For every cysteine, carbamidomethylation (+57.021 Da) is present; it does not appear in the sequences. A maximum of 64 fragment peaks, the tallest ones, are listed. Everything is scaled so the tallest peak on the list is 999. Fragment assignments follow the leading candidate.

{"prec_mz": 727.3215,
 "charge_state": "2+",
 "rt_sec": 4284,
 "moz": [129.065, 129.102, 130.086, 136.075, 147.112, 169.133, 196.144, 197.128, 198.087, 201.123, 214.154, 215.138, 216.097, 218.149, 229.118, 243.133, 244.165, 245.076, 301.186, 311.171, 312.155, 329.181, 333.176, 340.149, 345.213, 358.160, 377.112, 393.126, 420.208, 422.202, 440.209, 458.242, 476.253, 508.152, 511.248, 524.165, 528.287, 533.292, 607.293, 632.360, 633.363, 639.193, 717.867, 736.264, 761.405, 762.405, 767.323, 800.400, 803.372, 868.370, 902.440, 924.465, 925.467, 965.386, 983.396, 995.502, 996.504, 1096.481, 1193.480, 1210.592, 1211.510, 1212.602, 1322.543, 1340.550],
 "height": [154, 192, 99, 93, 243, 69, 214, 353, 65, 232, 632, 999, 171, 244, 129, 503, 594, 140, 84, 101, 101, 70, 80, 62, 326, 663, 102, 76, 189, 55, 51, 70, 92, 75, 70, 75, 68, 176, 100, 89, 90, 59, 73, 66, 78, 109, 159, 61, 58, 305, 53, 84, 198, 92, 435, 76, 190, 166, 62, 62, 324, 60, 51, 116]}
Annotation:
* 147.11 = y1
* 244.17 = y2
* 345.21 = y3
* 476.25 = y4
* 607.29 = y5
* 767.32 = y6
* 868.37 = y7
* 983.40 = y8
* 1096.48 = y9
* 1211.51 = y10
* 1340.55 = y11
* 243.13 = b2
* 358.16 = b3
* 129.10 = y1-H2O
* 130.09 = y1-NH3
* 458.24 = y4-H2O
* 965.39 = y8-H2O
* 1322.54 = y11-H2O
* 340.15 = b3-H2O
* 215.14 = a2
* 201.12 = DL-CO internal
* 229.12 = DL internal
* 245.08 = ED internal
* 377.11 = DTC internal
* 393.13 = TCM internal
* 508.15 = DTCM internal
* 524.17 = TCMM internal
Matches:
  LEDLDTCMMTPK: almost certain
PTMs: only the fixed ones | Molecular formula: C59H100N14O22S3 | Share of listed intensity explained: 59% | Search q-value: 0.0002 | Precursor neutral mass: 1452.628 Da | Order not fixed by the main ion series: none

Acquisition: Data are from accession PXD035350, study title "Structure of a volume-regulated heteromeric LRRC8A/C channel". Species in the dataset: Homo sapiens and Mus musculus. The proteins had been digested by trypsin. These spectra were measured on Orbitrap Exploris 480.